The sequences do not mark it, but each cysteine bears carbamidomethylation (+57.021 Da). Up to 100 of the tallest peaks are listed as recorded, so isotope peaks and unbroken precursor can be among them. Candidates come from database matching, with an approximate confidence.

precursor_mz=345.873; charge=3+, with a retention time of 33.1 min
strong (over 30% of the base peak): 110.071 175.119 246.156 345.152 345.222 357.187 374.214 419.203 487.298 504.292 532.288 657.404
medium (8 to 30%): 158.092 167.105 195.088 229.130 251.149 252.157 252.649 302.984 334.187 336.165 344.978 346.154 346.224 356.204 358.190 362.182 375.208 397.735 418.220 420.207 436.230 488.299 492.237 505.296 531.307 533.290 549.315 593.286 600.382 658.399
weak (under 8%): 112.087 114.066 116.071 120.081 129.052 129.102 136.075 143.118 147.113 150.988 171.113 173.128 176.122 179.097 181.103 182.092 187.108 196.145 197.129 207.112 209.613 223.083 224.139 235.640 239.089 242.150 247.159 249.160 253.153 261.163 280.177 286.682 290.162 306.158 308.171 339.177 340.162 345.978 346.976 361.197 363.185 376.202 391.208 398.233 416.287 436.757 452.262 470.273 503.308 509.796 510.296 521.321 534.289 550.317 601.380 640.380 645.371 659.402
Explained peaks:
y1: 175.12
y2: 246.16
y3: 374.21
y4: 487.30
y5: 600.38
y6: 657.40
y7++: 397.74
b2: 242.15
b4: 436.23
b5: 549.32
y1-NH3: 158.09
y2-NH3: 229.13
y3-H2O: 356.20
y3-NH3: 357.19
y3-NH3++: 179.10
y4-NH3: 470.27
y4-NH3++: 235.64
y6-NH3: 640.38
b2-H2O: 224.14
b3-H2O: 361.20
b3-NH3: 362.18
b3-H2O++: 181.10
b4-H2O: 418.22
b4-NH3: 419.20
b4-H2O++: 209.61
b5-H2O: 531.31
b5-NH3: 532.29
b6-NH3: 645.37
a5: 521.32
internal GL-CO: 143.12
internal GL: 171.11
internal HG: 195.09
internal LH: 251.15
internal LHG: 308.17
imm. H: 110.07
imm. R-NH3: 112.09
y1 iso1: 176.12
y2 iso1: 247.16
y3-NH3 iso1: 358.19
b3-NH3 iso1: 363.19
y7++ iso1: 398.23
b4-NH3 iso1: 420.21
y4 iso1: 488.30
b5-NH3 iso1: 533.29
b5-NH3 iso2: 534.29
b5 iso1: 550.32
y5 iso1: 601.38
Peptide: QLHGLLQAR, probability 99%
Modifications: none | Molecular formula: C45H78N16O12 | Monoisotopic mass: 1034.5985 Da | Backbone bonds with an ion: 7 of 8 | Protein: Multiple inositol polyphosphate phosphatase 1 (MINPP1, Q9UNW1) | Protein positions: 104-112 | Measured neutral mass: 1034.597 Da | Order not fixed by the main ion series: Q1-L2

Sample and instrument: The analysed material came from Homo sapiens. The digest was prepared with trypsin. The fragmentation method was HCD.